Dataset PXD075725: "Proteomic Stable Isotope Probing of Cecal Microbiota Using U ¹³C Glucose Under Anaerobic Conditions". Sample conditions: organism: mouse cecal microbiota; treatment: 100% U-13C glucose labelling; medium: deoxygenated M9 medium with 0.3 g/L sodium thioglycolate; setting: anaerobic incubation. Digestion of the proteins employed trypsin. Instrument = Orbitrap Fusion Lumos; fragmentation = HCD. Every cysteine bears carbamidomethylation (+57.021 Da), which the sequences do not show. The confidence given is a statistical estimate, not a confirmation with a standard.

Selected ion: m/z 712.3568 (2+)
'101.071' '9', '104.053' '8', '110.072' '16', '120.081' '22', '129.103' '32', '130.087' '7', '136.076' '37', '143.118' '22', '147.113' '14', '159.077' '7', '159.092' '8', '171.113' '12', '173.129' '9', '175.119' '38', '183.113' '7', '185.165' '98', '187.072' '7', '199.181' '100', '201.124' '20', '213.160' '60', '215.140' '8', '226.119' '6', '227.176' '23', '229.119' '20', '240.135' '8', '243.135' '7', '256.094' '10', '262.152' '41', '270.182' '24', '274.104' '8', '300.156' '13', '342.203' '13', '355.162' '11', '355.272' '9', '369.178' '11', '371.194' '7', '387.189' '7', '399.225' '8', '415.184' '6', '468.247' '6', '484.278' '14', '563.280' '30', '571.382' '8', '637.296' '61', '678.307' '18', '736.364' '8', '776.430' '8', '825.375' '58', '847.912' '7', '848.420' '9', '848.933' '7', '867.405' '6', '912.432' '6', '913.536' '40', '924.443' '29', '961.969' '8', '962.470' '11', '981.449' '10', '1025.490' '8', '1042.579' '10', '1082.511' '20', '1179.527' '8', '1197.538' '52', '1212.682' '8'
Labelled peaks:
175.119: y_1
563.280: y_5
678.307: y_6
825.375: y_7
924.443: y_8
1025.490: y_9
1082.511: y_10
1197.538: y_11
227.176: b_2
342.203: b_3
399.225: b_4
1179.527: y_11-H2O
199.181: a_2
256.094: internal-DGT-H2O
274.104: internal-DGT
387.189: internal-IDGT
120.081: imm. F
Candidate: LIDGTVFDSSVDR
Est. probability: 0.99
Mods: none; Elemental formula: C61H98N16O23; Bond coverage: 8 of 12; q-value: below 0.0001; Observed mass: 1422.699 Da; Stretches of unproven order: S9-D12
Probably mixed in: VLVEADITANKNMVPYDSR, charge 3, m/z 712.36; its peaks: b_2 213.160, y_2 262.152, y_5 637.296, y_6 736.364, y_7 867.405, y_8 981.449